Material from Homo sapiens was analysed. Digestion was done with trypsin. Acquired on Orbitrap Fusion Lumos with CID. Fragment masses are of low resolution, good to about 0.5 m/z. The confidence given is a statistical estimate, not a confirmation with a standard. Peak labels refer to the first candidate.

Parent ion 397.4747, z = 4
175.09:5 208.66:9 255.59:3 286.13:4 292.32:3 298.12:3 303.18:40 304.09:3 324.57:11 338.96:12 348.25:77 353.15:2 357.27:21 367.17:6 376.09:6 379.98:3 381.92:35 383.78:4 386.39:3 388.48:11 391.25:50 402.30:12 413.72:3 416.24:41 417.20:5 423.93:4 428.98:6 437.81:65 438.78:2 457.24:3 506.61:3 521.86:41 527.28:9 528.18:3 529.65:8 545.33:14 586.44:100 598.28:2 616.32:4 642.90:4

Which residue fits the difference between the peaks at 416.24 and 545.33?
The difference is 129.09, which corresponds to glutamate (E), residue mass 129.04.

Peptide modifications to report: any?
Reportable modification: yes; a TMT 6/10/11-plex tag on the N-terminus.

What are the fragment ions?
y1 +R: 175.09
y2 +Q: 303.18
y3 +L: 416.24
y3(2+): 208.66
y4 +E: 545.33
y5 +A: 616.32
y6(2+) +P: 357.27
b1 +[TMT6plex]-H: 367.17
b4(2+) +WLH: 402.30
b5(2+) +A: 437.81
b7(2+) +PA: 521.86
b8(2+) +E: 586.44
b8(3+): 391.25
b9(2+) +L: 642.90
y2-NH3: 286.13
y4-H2O: 527.28
y5-H2O: 598.28
b7(3+) or y6-H2O(2+): 348.25
y3 13C: 417.20
y4-H2O 13C: 528.18

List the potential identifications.
[TMT6plex]-HWLHAPAELQR
Probability correct: 99%

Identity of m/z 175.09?
The identity of the m/z 175.09 peak is y1: the last residue (R), charge 1+.

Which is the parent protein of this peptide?
N-acyl-aromatic-L-amino acid amidohydrolase (carboxylate-forming) (ACY3, Q96HD9), residues 33 to 43.

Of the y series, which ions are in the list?
y1, y2, y3, y4, y5 and y6.

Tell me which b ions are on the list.
b1, b4, b5, b7, b8 and b9.